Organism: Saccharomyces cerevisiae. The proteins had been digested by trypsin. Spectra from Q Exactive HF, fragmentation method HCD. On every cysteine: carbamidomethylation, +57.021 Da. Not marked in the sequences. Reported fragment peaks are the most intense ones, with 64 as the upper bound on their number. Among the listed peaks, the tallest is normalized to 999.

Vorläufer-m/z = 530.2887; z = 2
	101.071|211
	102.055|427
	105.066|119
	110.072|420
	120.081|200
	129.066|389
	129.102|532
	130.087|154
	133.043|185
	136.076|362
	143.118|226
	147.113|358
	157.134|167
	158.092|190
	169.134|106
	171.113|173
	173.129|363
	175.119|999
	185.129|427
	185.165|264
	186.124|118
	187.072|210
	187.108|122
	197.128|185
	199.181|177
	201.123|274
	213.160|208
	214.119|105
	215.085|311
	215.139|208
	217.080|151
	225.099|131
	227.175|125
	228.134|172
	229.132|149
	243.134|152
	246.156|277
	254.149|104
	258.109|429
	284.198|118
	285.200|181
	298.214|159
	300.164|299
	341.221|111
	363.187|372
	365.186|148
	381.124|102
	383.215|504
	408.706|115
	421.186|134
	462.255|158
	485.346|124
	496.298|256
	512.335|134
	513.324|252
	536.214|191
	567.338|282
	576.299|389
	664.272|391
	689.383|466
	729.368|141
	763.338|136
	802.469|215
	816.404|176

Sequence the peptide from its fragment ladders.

The precursor sits at m/z 530.2887 with charge 2+, so the neutral mass is 1058.563 Da.

Reading the y ions from the C-terminus, with water plus a proton (19.018) as the start:
y1 147.113: +128.095 = K
y3 363.187: +216.074 = a gap, perhaps D + T, or E + S
y4 462.255: +99.068 = V
y5 576.299: +114.044 = N
y6 689.383: +113.084 = L/I
y7 802.469: +113.086 = L/I
The last y ion falls 257.10 short of MH+, which corresponds to a gap, perhaps A + W, or C(+57.02) + P, or E + Q

We read the b series from the N-terminus, starting from a proton (1.007):
b ion 129.066: +128.059 = a gap, perhaps Q, or A + G
b ion 258.109: +129.043 = E

Combined: <128.059>ELLNV<216.074>K. These steps give only the mass of each gap. Read L as L or I.

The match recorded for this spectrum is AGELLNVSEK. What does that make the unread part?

- AG: calculated 128.059, observed 128.059
- SE: calculated 216.075, observed 216.074
Its calculated mass is 1058.561 Da, and the precursor gives 1058.563.

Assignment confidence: 99%
Assigned peaks: 101.071 a2 | 102.055 immonium E | 129.066 b2 | 129.102 y1-18 | 130.087 y1-17 | 147.113 y1 | 258.109 b3 | 341.221 LLN internal | 363.187 y3 | 462.255 y4 | 576.299 y5 | 689.383 y6 | 802.469 y7